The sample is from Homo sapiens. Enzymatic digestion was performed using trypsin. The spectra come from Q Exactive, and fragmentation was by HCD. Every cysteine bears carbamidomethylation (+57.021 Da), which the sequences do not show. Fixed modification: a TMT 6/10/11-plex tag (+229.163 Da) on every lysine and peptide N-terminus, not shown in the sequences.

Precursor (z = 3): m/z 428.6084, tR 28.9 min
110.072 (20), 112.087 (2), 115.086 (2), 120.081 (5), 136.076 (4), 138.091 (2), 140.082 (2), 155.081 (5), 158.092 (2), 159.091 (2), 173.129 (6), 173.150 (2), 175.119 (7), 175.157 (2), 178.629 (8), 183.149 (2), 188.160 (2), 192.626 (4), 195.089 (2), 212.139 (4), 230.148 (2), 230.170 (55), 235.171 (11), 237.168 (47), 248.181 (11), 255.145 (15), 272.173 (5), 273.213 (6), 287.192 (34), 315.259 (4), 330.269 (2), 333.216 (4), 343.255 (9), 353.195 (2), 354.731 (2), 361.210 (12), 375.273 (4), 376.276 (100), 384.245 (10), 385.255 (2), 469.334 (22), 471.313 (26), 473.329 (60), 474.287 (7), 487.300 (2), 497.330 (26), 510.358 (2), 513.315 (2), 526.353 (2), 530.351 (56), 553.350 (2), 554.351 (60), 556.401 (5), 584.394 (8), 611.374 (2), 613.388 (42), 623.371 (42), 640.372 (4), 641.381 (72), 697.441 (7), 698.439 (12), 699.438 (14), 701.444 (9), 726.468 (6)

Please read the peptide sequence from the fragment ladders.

Taking the precursor at m/z 428.6084 with its charge of 3+, we get a neutral mass of 1282.803 Da.

y ions, from the C-terminus, starting at water plus a proton (19.018):
y1 376.276: +357.258 = K(+229.16)
y2 473.329: +97.053 = P
y3 530.351: +57.022 = G
Remainder from the last y ion to MH+: 753.46 = a stretch of undetermined residues

Stepping through the b ions from the N-terminus, beginning from a proton (1.007):
b1 287.192: +286.185 = G with the terminal +229.16
b2 384.245: +97.053 = P
b3 497.330: +113.085 = L/I
b4 554.351: +57.021 = G
b5 641.381: +87.030 = S

Joining the ladders at b 641.381 and y 530.351: 113.09 = L/I

The spectrum matches GPIGSIGPK, whose calculated mass is 1282.801 Da. Note that the steps do not separate L from I.

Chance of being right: 99%
Ion assignments:
mz,ion
376.276,y1
641.381,b5
554.351,b4
473.329,y2
530.351,y3
230.170,tag ion
237.168,y2(2+)
623.371,b5-H2O
613.388,a5
287.192,b1
497.330,b3
469.334,a3
384.245,b2
155.081,GP internal
333.216,y8(3+)
526.353,a4